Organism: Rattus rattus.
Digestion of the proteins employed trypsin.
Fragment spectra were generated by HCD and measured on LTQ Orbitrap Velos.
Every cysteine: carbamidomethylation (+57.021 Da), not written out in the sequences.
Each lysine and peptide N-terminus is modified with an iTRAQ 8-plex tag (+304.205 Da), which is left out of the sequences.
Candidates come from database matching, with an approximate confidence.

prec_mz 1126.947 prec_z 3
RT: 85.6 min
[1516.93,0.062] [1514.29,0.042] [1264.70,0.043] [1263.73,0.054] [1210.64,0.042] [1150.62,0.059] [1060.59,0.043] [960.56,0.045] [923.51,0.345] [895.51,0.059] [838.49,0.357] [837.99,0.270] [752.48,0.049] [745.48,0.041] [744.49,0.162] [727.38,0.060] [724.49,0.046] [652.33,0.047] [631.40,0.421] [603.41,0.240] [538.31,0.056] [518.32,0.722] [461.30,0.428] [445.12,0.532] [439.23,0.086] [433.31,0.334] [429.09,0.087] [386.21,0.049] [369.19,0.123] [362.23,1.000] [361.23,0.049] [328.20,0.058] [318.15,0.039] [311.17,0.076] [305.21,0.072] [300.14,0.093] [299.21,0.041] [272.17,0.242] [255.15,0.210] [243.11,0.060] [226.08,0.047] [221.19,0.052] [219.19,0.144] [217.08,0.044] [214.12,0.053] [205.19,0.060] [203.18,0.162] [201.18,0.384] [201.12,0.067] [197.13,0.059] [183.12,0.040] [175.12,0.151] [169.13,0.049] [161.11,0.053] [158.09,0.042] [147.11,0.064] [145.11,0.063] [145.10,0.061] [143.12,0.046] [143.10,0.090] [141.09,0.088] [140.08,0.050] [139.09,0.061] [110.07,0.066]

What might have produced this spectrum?
GVGIISEGNETVEDIAARLNIPVNQVNPR (prob. 99%)

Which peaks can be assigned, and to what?
158.09 = y1-NH3; 169.13 = PV-CO internal; 175.12 = y1; 183.12 = IS-H2O internal; 197.13 = PV internal; 201.12 = IS internal; 214.12 = VN internal; 217.08 = SE internal; 243.11 = NQ internal; 255.15 = y2-NH3; 272.17 = y2; 305.21 = cleaved tag; 311.17 = PVN internal; 362.23 = b1; 369.19 = y3-NH3; 386.21 = y3; 433.31 = a2; 439.23 = PVNQ internal; 461.30 = b2; 518.32 = b3; 603.41 = a4; 631.40 = b4; 652.33 = PVNQVN internal; 727.38 = y6; 744.49 = b5; 837.99 = y15²⁺; 838.49 = y15²⁺ iso1; 895.51 = y16²⁺; 923.51 = y8; 960.56 = b7; 1150.62 = y10; 1263.73 = y11

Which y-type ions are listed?
y1, y2, y3, y6, y8, y10, y11, y15 and y16.

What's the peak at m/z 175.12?
The peak at m/z 175.12 belongs to y1, i.e. the last residue (R), charge 1+.

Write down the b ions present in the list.
b1, b2, b3, b4, b5 and b7.

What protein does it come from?
Sodium/potassium-transporting ATPase subunit alpha-1 (Atp1a1, P06685, Rattus norvegicus), residues 630 to 658.